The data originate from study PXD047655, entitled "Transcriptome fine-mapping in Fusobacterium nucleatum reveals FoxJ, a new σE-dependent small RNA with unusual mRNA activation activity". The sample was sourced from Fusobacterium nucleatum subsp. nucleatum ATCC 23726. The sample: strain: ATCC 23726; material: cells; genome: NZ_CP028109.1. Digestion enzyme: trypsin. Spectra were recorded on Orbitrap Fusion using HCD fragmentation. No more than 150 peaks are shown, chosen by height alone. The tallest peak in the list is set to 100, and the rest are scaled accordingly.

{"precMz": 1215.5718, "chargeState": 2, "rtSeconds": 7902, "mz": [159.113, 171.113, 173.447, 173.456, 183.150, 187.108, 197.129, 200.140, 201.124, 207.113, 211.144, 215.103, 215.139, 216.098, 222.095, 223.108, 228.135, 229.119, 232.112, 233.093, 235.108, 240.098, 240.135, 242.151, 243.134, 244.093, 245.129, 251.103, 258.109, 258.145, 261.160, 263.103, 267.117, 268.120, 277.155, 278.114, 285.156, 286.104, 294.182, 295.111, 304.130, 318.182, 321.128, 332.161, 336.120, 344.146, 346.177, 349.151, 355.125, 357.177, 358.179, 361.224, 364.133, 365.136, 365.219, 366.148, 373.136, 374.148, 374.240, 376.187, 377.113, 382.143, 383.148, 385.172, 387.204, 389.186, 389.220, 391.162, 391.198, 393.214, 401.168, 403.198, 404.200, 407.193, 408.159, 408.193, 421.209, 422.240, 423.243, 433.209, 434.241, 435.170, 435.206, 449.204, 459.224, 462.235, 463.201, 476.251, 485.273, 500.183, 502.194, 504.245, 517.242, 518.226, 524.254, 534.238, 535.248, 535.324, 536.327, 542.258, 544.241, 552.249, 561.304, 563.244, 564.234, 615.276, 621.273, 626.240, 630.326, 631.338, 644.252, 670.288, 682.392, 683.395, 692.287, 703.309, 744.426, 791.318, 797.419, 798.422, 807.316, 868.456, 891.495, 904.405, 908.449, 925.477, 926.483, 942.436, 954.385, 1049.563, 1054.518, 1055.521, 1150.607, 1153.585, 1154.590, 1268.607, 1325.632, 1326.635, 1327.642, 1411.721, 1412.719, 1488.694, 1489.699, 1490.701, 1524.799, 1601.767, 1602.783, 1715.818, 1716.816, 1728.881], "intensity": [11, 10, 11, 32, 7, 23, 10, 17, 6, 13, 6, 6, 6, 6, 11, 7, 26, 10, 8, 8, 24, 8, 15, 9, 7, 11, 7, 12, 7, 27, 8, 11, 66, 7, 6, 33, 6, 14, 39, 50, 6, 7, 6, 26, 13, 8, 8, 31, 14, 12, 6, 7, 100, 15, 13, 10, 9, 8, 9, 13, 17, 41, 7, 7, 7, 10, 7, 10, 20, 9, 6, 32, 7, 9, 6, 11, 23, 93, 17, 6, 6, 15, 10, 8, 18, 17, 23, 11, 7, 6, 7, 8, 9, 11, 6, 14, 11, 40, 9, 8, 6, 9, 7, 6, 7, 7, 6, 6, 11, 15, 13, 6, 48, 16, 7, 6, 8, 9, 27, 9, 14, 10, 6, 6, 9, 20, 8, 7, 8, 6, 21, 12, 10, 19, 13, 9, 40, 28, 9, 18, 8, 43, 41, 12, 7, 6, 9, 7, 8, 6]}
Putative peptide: MYSVAYNIYGDVEQDFIGAFK
Estimated probability: 0.99
Monoisotopic mass: 2429.1249 Da
Precursor error: +1.7 ppm
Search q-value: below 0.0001
From protein: Organic solvent tolerance protein OstA (HMPREF0397_0253, D5RAL8)
Stretches of unproven order: M1-Y2, V4-A5, N7-I8, F20-K21
Marked peaks:
159.11,internal SV-CO
171.11,internal VA
187.11,internal SV
200.14,internal NI-CO
201.12,internal VE-CO
207.11,internal AY-CO
215.10,internal DV
216.10,internal QD-CO
223.11,internal YS-CO
228.14,internal NI
229.12,internal VE
233.09,internal YS-H2O
235.11,internal AY
240.10,internal EQ-H2O
240.14,internal SVA-H2O
242.15,internal IGA
244.09,internal QD
251.10,internal YS
258.11,internal EQ
258.15,internal SVA
261.16,internal FI
263.10,internal DF
267.12,a2
268.12,a2 M+1
277.16,y2-NH3
278.11,internal YN
294.18,y2
295.11,b2
318.18,internal FIG
336.12,internal YGD
344.15,internal DVE
349.15,internal AYN
355.13,internal EQD-H2O
357.18,internal VEQ
358.18,internal VEQ M+1
364.13,b3-H2O
365.14,b3-H2O M+1
365.22,y3
373.14,internal EQD
376.19,internal DFI
382.14,b3
383.15,b3 M+1
389.22,internal FIGA
391.16,internal QDF
391.20,internal YNI
401.17,internal GDVE
421.21,internal YSVA
422.24,y4
423.24,y4 M+1
433.21,internal DFIG
449.20,internal IYGD
462.24,internal AYNI
463.20,b4-H2O
504.25,internal QDFI
524.25,a5
534.24,b5-H2O
535.32,y5
536.33,y5 M+1
552.25,b5
682.39,y6
683.40,y6 M+1
797.42,y7
798.42,y7 M+1
908.45,y8-NH3
925.48,y8
926.48,y8 M+1
942.44,b8
1054.52,y9
1055.52,y9 M+1
1153.59,y10
1154.59,y10 M+1
1268.61,y11
1325.63,y12
1326.64,y12 M+1
1327.64,y12 M+2
1488.69,y13
1489.70,y13 M+1
1490.70,y13 M+2
1715.82,y15
1716.82,y15 M+1